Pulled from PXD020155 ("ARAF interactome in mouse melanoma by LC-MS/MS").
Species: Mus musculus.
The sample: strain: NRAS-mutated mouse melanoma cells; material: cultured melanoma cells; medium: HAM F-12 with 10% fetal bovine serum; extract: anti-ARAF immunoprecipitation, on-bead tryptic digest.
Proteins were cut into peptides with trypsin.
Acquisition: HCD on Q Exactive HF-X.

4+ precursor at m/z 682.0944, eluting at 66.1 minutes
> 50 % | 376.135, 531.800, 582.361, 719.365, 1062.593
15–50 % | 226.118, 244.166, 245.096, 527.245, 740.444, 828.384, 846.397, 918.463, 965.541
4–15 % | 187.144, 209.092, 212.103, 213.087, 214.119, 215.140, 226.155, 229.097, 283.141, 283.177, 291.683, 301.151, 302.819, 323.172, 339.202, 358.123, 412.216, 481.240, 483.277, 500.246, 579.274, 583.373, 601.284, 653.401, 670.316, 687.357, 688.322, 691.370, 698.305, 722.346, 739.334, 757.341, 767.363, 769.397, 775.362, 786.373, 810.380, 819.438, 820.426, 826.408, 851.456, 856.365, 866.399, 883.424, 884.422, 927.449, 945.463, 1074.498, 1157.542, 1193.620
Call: AAASAQTSSAVETLPM(+15.99)MPPQSAPIQPK
P(correct): 0.70
Close rivals: AAASAQTSSAVETLPMM(+15.99)PPQSAPIQPK (prob. 0.30)
Source protein: Treacle protein (Tcof1, O08784)
Peak labels (first sequence):
TL-CO internal: 187.144
b3: 214.119
TL internal: 215.140
PQ internal: 226.118
y2-H2O: 226.155
y2: 244.166
PM(+15.99) internal: 245.096
b4-H2O: 283.141
y5²⁺: 291.683
b4: 301.151
PPQ internal: 323.172
PIQ internal: 339.202
PM(+15.99)M internal: 376.135
PPQSA internal: 481.240
y9²⁺: 483.277
b6: 500.246
y10²⁺: 531.800
y5: 582.361
b7: 601.284
y6: 653.401
b8-H2O: 670.316
b8: 688.322
y13²⁺: 719.365
b9-H2O: 757.341
b9: 775.362
b10-H2O: 828.384
b10: 846.397
y8-NH3: 851.456
b11-H2O: 927.449
b11: 945.463
y9: 965.541
y10: 1062.593
b12: 1074.498
b13-H2O: 1157.542
y11: 1193.620